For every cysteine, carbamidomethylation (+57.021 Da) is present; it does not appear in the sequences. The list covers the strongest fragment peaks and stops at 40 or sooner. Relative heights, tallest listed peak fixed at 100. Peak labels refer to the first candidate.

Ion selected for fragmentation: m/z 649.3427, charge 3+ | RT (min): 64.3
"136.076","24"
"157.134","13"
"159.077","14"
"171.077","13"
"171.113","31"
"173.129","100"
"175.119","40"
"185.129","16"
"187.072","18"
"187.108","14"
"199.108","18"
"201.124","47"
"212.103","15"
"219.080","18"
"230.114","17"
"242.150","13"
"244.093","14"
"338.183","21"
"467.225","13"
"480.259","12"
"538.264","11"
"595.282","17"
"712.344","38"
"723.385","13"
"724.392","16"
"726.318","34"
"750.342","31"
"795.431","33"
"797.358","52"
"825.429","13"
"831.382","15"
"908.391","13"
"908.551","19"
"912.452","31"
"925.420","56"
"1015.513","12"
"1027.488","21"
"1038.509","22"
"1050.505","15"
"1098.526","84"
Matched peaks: 175.119 [y1]; 338.183 [y2]; 467.225 [y3]; 595.282 [y4]; 726.318 [y5]; 797.358 [y6]; 925.420 [y7]; 1038.509 [y8]; 199.108 [b2]; 724.392 [b7]; 795.431 [b8]; 908.391 [y7-17]; 171.113 [a2]; 136.076 [Imm-Y]
ID: TPPKTQAALLQAMQEYR
Est. probability: 99%
PTMs: none
Molecular formula: C85H140N24O26S
Monoisotopic mass: 1945.0091 Da
Mass error: -1.5 ppm
Source protein: ATPase, AAA family (MXAN_6610, Q1CXZ5)
Taxon: Myxococcus xanthus
Precursor neutral mass: 1945.006 Da
Stretches of unproven order: T1-P2, P3-A7
Probably co-isolated: TVADSLSATFMR, charge 2, m/z 649.83; its peaks: 201.124 [b2]; 712.344 [y6]; 825.429 [y7]; 1027.488 [y9]; 1098.526 [y10]

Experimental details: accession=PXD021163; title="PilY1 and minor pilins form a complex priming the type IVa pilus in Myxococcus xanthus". Sample: Myxococcus xanthus DK 1622. Conditions of this sample: strain: DK1622 derivative. The digest was prepared with trypsin. Instrument of acquisition: Q Exactive.